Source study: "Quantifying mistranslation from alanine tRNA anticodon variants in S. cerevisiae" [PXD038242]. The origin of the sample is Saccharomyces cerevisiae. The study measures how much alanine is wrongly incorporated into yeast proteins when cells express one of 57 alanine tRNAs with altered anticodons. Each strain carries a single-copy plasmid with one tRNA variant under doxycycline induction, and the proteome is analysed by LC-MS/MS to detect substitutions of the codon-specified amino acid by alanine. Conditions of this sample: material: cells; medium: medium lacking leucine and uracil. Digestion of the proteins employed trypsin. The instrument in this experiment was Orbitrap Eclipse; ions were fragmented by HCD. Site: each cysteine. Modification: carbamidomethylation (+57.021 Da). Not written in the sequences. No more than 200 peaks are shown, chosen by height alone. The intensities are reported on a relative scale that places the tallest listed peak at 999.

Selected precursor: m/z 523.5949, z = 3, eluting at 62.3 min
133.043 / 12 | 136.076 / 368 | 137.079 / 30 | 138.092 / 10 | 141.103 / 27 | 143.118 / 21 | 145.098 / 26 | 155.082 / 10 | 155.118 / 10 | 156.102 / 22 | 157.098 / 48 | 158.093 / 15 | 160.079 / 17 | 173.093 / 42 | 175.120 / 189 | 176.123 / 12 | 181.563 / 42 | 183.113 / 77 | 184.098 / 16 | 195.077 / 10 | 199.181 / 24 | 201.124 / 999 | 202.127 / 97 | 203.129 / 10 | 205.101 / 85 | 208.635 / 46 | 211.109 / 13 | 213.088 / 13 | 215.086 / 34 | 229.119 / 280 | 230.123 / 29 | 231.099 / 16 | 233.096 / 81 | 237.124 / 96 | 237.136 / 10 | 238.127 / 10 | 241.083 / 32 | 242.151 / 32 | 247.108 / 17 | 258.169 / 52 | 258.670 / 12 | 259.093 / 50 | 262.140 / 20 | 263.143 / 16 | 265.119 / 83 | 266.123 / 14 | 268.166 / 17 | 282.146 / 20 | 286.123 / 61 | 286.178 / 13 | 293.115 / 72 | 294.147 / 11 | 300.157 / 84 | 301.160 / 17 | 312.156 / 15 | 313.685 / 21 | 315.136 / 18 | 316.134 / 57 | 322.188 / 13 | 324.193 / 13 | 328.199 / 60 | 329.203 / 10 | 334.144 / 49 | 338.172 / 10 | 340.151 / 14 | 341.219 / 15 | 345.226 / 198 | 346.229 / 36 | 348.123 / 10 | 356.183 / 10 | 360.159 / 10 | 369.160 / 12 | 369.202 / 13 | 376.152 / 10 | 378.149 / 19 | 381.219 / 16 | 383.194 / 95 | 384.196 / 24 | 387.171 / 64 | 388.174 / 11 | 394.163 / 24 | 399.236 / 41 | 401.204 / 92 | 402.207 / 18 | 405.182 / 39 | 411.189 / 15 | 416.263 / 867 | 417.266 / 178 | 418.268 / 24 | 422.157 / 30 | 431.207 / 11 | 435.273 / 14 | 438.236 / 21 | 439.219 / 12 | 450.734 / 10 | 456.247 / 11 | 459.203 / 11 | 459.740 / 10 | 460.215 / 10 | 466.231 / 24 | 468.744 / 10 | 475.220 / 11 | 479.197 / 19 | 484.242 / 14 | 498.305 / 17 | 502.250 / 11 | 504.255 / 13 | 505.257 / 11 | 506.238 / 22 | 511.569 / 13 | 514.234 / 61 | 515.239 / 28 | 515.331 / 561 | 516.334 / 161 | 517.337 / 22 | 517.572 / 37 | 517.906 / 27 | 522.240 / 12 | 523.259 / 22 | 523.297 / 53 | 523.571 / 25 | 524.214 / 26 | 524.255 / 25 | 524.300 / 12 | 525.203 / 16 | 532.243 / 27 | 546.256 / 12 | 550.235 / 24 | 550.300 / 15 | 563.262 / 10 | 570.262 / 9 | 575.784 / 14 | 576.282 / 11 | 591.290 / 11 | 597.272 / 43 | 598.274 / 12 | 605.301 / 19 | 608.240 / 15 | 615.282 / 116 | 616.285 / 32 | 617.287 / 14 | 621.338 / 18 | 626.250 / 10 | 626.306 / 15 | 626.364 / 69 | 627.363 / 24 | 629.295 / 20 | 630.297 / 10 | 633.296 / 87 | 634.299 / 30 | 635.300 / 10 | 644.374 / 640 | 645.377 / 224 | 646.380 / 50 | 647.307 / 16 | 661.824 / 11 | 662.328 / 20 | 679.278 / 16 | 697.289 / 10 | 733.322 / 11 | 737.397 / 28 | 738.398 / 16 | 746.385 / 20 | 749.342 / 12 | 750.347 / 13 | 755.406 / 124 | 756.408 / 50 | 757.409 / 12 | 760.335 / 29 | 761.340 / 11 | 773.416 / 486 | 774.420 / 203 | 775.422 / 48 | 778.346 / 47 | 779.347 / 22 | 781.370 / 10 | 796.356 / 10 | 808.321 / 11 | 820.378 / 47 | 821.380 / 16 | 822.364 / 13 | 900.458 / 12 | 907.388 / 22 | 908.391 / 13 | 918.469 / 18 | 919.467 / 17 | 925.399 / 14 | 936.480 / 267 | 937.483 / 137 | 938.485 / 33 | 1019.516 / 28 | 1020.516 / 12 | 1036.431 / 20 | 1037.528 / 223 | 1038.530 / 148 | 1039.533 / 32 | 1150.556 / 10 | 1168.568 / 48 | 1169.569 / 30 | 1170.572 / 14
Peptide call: DLATMTYEEVAK[Acetyl]R (very high)
Formula: C67H109N17O24S | Calculated monoisotopic mass: 1567.7552 Da | Explained intensity: 84% | Bonds covered: 11 of 12 | Source protein: Fatty acid synthase subunit beta (FAS1, P07149) | Taxon: Saccharomyces cerevisiae | Precursor neutral mass: 1567.763 Da | Order not shown by the fragments: D1-L2
Fragment annotation: 136.076 (immonium Y) | 137.079 (immonium Y iso1) | 143.118 (immonium K(ac)) | 145.098 (internal-AT-CO) | 155.082 (internal-AT-H2O) | 158.093 (y1-NH3) | 173.093 (internal-AT) | 175.120 (y1) | 176.123 (y1 iso1) | 201.124 (a2) | 202.127 (a2 iso1) | 203.129 (a2 iso2) | 205.101 (internal-TM-CO) | 208.635 (y3^2) | 211.109 (b2-H2O) | 215.086 (internal-TM-H2O) | 229.119 (b2) | 230.123 (b2 iso1) | 231.099 (internal-EE-CO) | 233.096 (internal-TM) | 237.124 (internal-TY-CO) | 238.127 (internal-TY-CO iso1) | 241.083 (internal-EE-H2O) | 242.151 (internal-AK[Acetyl]) | 247.108 (internal-TY-H2O) | 258.169 (y4^2) | 258.670 (y4^2 iso1) | 259.093 (internal-EE) | 265.119 (internal-TY) | 266.123 (internal-TY iso1) | 268.166 (internal-LAT-H2O) | 282.146 (b3-H2O) | 286.178 (internal-LAT) | 293.115 (internal-YE) | 300.157 (b3) | 301.160 (b3 iso1) | 313.685 (y5-H2O^2) | 316.134 (internal-TMT-H2O) | 328.199 (y2-NH3) | 329.203 (y2-NH3 iso1) | 334.144 (internal-TMT) | 341.219 (internal-VAK[Acetyl]) | 345.226 (y2) | 346.229 (y2 iso1) | 376.152 (internal-TYE-H2O) | 383.194 (b4-H2O) | 384.196 (b4-H2O iso1) | 394.163 (internal-TYE) | 399.236 (y3-NH3) | 401.204 (b4) | 402.207 (b4 iso1) | 405.182 (internal-ATMT) | 416.263 (y3) | 417.266 (y3 iso1) | 418.268 (y3 iso2) | 422.157 (internal-YEE) | 459.740 (y7-H2O^2) | 468.744 (y7^2) | 498.305 (y4-NH3) | 514.234 (b5-H2O) | 515.239 (b5-H2O iso1) | 515.331 (y4) | 516.334 (y4 iso1) | 517.337 (y4 iso2) | 525.203 (internal-MTYE) | 532.243 (b5) | 575.784 (y9-H2O^2) | 576.282 (y9-H2O^2 iso1) | 605.301 (a6) | 615.282 (b6-H2O) | 616.285 (b6-H2O iso1) | 617.287 (b6-H2O iso2) | 626.306 (y10-H2O^2) | 626.364 (y5-H2O) | 627.363 (y5-H2O iso1) | 633.296 (b6) | 634.299 (b6 iso1) | 635.300 (b6 iso2) | 644.374 (y5) | 645.377 (y5 iso1) | 646.380 (y5 iso2) | 661.824 (y11-H2O^2) | 755.406 (y6-H2O) | 756.408 (y6-H2O iso1) | 757.409 (y6-H2O iso2) | 773.416 (y6) | 774.420 (y6 iso1) | 775.422 (y6 iso2) | 778.346 (b7-H2O) | 779.347 (b7-H2O iso1) | 796.356 (b7) | 907.388 (b8-H2O) | 908.391 (b8-H2O iso1) | 918.469 (y7-H2O) | 919.467 (y7-H2O iso1) | 925.399 (b8) | 936.480 (y7) | 937.483 (y7 iso1) | 938.485 (y7 iso2) | 1019.516 (y8-H2O) | 1020.516 (y8-H2O iso1) | 1036.431 (b9-H2O) | 1037.528 (y8) | 1038.530 (y8 iso1) | 1039.533 (y8 iso2) | 1150.556 (y9-H2O) | 1168.568 (y9) | 1169.569 (y9 iso1) | 1170.572 (y9 iso2)